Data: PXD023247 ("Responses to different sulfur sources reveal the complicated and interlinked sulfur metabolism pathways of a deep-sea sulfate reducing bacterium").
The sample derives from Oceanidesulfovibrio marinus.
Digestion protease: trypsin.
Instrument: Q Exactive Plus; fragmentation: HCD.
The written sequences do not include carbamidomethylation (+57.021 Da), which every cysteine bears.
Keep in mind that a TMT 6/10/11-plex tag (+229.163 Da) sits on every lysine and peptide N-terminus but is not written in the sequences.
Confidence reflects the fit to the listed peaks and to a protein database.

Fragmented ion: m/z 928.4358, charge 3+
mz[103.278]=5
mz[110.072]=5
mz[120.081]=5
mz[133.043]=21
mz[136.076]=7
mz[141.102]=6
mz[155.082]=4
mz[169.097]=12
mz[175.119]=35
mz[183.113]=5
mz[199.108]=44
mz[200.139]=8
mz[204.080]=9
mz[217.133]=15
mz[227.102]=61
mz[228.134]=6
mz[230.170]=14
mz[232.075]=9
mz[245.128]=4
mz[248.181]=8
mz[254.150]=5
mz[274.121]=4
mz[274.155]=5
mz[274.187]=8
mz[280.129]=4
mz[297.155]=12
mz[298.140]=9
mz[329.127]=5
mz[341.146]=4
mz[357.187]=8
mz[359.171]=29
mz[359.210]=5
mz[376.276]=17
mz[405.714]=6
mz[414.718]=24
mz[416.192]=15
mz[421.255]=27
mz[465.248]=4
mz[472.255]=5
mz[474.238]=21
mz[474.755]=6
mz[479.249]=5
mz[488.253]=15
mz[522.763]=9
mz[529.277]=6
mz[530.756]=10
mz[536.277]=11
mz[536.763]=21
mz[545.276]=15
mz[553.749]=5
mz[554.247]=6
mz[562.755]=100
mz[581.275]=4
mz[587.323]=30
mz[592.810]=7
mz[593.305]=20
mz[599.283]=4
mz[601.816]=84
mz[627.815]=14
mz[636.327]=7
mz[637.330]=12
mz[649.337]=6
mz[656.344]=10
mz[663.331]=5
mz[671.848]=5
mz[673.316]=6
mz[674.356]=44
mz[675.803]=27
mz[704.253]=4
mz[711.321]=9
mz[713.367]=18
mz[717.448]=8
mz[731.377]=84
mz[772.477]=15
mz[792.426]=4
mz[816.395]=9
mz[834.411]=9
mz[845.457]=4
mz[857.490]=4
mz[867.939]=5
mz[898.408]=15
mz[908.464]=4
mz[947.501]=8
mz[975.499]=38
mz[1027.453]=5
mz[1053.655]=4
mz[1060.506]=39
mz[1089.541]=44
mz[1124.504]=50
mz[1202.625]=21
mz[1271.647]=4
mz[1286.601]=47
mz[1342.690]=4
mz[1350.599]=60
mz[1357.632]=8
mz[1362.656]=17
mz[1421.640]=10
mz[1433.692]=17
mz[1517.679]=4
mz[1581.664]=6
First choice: EDLSGPFNLCAPEPENM[+15.9949]TDFVR, 99%
Modifications: oxidation on M17
Theoretical neutral mass: 2782.2781 Da
Intensity explained: 73%
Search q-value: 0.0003
Observed mass: 2782.286 Da
Order not fixed by the main ion series: P6-F7, P12-E13, N16-M17, T18-D19
Annotated peaks: imm(F) at 120.081, imm(C(cam)) at 133.043, AP-CO internal at 141.102, GP internal at 155.082, AP internal at 169.097, y_1 at 175.119, PE-CO internal at 199.108, NL-CO internal at 200.139, CA-CO internal at 204.080, PF-CO internal at 217.133, PE internal at 227.102, NL internal at 228.134, tag ion at 230.170, CA internal at 232.075, PF internal at 245.128, LC internal at 274.121, y_2 at 274.187, APE-H2O internal at 280.129, APE internal at 298.140, CAP internal at 329.127, PEN internal at 341.146, PFN internal at 359.171, b_1 at 359.210, GPFN internal at 416.192, y_3 at 421.255, PFNL internal at 472.255, b_2 at 474.238, y_9-CH4SO++ at 530.756, y_9-H2O++ at 553.749, y_9-NH3++ at 554.247, y_9++ at 562.755, b_3 at 587.323, y_5 at 637.330, b_4-H2O at 656.344, b_4 at 674.356, y_11++ at 675.803, PENM[+15.9949]TD internal at 704.253, y_12++ at 711.321, b_5-H2O at 713.367, b_5 at 731.377, y_7-CH4SO at 834.411, y_7 at 898.408, a_7 at 947.501, b_7 at 975.499, y_8 at 1027.453, y_9-CH4SO at 1060.506, b_8 at 1089.541, y_9 at 1124.504, b_9 at 1202.625, y_11-CH4SO at 1286.601, y_11 at 1350.599, y_12-CH4SO at 1357.632, b_10 at 1362.656, y_12 at 1421.640, b_11 at 1433.692, y_13 at 1581.664